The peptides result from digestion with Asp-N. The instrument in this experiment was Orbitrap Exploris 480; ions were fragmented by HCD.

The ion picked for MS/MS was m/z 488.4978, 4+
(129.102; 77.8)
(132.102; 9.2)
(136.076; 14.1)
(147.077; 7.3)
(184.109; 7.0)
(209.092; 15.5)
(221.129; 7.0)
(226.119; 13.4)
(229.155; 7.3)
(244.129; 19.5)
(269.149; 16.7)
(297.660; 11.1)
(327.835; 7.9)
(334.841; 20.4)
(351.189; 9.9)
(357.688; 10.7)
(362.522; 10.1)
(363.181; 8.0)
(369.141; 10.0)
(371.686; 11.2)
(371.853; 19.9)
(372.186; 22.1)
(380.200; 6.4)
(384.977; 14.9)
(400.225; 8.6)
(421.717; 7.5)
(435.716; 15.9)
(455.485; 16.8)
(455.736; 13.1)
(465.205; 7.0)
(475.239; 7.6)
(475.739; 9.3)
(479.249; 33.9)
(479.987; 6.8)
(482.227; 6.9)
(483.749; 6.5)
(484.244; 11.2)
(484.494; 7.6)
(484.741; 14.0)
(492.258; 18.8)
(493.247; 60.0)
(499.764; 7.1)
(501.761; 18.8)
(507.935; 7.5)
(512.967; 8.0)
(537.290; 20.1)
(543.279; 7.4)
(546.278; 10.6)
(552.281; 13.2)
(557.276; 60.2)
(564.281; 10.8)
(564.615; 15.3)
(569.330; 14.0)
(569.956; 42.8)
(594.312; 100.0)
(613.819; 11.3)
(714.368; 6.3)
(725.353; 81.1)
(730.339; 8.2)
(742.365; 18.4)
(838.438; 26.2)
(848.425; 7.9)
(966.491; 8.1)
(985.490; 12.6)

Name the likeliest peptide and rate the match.
DKADRVYHQLMGHRPQ
Certainty: probable

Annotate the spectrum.
| m/z | ion |
|---|---|
| 147.077 | y(1) |
| 537.290 | y(4) |
| 269.149 | y(4)^2 |
| 594.312 | y(5) |
| 297.660 | y(5)^2 |
| 725.353 | y(6) |
| 363.181 | y(6)^2 |
| 838.438 | y(7) |
| 966.491 | y(8) |
| 483.749 | y(8)^2 |
| 552.281 | y(9)^2 |
| 507.935 | y(12)^3 |
| 546.278 | y(13)^3 |
| 244.129 | b(2) |
| 848.425 | b(7) |
| 985.490 | b(8) |
| 493.247 | b(8)^2 |
| 557.276 | b(9)^2 |
| 371.853 | b(9)^3 |
| 613.819 | b(10)^2 |
| 569.956 | b(14)^3 |
| 475.239 | y(8)-NH3^2 |
| 226.119 | b(2)-H2O |
| 484.244 | parent-NH3^4 |
| 351.189 | internal-GHR |
| 482.227 | internal-MGHR |
| 136.076 | imm(Y) |
| 372.186 | b(9)^3 M+1 |
| 484.494 | parent-NH3^4 M+1 |
| 484.741 | parent-NH3^4 M+2 |

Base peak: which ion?
m/z 594.312 is y(5): the last 5 residues (GHRPQ), charge 1+.